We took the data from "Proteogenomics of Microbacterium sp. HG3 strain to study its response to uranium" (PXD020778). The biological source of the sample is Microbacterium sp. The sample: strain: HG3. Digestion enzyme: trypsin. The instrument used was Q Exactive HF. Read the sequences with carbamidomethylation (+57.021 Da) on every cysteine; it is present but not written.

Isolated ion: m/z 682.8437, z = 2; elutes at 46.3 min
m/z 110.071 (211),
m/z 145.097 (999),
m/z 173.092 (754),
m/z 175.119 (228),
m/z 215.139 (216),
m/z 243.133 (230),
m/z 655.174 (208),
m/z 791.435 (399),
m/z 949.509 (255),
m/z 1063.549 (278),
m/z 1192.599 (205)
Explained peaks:
  175.12 y1 +R
  791.44 y7
  949.51 y9 +GT
  1063.55 y10 +N
  1192.60 y11 +E
  173.09 b2 +TA
  145.10 a2
  215.14 int(TL)
What it could be: {"TAENGTGPFTLTR": "high"}
Modified residues: none
Error: -0.3 ppm
Share of listed intensity explained: 84%
Cleavages seen: 5 of 12
Stretches of unproven order: T1-A2, G5-T6, G7-T12